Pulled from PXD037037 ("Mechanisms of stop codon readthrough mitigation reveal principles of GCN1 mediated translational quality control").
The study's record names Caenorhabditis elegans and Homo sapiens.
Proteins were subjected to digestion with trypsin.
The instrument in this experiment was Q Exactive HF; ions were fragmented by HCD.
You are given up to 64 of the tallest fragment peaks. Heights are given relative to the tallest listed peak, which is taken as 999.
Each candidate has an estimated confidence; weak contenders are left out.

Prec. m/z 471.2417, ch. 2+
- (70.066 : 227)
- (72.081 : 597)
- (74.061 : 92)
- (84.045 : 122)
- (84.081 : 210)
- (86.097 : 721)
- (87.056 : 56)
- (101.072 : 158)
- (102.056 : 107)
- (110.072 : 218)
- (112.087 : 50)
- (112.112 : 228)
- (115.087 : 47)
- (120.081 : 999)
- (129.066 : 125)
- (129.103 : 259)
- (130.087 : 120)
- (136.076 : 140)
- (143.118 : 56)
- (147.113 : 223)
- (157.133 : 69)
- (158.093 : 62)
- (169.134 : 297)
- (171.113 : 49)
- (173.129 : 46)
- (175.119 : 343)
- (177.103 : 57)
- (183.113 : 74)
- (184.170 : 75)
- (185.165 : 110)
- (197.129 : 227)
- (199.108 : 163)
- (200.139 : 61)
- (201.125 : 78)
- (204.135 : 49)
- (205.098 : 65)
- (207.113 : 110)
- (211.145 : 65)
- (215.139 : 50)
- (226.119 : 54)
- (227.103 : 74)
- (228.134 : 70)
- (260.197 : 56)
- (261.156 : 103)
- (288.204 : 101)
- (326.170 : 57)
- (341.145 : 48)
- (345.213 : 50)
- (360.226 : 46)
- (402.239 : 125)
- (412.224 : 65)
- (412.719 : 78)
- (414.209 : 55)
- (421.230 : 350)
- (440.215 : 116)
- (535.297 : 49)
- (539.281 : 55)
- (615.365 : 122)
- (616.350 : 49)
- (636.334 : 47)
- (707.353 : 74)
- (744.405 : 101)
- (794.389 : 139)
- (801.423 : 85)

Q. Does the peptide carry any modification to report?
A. None to report.

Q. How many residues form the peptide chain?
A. A total of 9 residues.

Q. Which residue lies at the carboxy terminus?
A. Residue: lysine (K).

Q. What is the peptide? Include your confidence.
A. FGTSFGPTK, confident, 99%

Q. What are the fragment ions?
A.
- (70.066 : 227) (immonium P)
- (72.081 : 597) (n/a)
- (74.061 : 92) (immonium T)
- (84.045 : 122) (n/a)
- (84.081 : 210) (immonium K-NH3)
- (86.097 : 721) (n/a)
- (87.056 : 56) (n/a)
- (101.072 : 158) (n/a)
- (102.056 : 107) (n/a)
- (110.072 : 218) (n/a)
- (112.087 : 50) (n/a)
- (112.112 : 228) (n/a)
- (115.087 : 47) (n/a)
- (120.081 : 999) (immonium F)
- (129.066 : 125) (n/a)
- (129.103 : 259) (y1-H2O)
- (130.087 : 120) (y1-NH3)
- (136.076 : 140) (n/a)
- (143.118 : 56) (n/a)
- (147.113 : 223) (y1)
- (157.133 : 69) (n/a)
- (158.093 : 62) (n/a)
- (169.134 : 297) (n/a)
- (171.113 : 49) (n/a)
- (173.129 : 46) (n/a)
- (175.119 : 343) (n/a)
- (177.103 : 57) (a2)
- (183.113 : 74) (n/a)
- (184.170 : 75) (n/a)
- (185.165 : 110) (n/a)
- (197.129 : 227) (n/a)
- (199.108 : 163) (n/a)
- (200.139 : 61) (n/a)
- (201.125 : 78) (n/a)
- (204.135 : 49) (n/a)
- (205.098 : 65) (b2)
- (207.113 : 110) (n/a)
- (211.145 : 65) (n/a)
- (215.139 : 50) (n/a)
- (226.119 : 54) (n/a)
- (227.103 : 74) (n/a)
- (228.134 : 70) (n/a)
- (260.197 : 56) (n/a)
- (261.156 : 103) (n/a)
- (288.204 : 101) (n/a)
- (326.170 : 57) (n/a)
- (341.145 : 48) (n/a)
- (345.213 : 50) (y3)
- (360.226 : 46) (n/a)
- (402.239 : 125) (y4)
- (412.224 : 65) (n/a)
- (412.719 : 78) (n/a)
- (414.209 : 55) (n/a)
- (421.230 : 350) (n/a)
- (440.215 : 116) (n/a)
- (535.297 : 49) (n/a)
- (539.281 : 55) (n/a)
- (615.365 : 122) (n/a)
- (616.350 : 49) (n/a)
- (636.334 : 47) (y6)
- (707.353 : 74) (n/a)
- (744.405 : 101) (n/a)
- (794.389 : 139) (y8)
- (801.423 : 85) (n/a)

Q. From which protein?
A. Zasp-like motif domain-containing protein (pqn-22, H2KZA3, Caenorhabditis elegans), residues 375 to 383.

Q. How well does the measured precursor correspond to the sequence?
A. Theoretical m/z = 471.2400, thus error = +3.6 ppm.

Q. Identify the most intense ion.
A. What appears at m/z 120.081 is immonium F, namely the immonium ion of phenylalanine.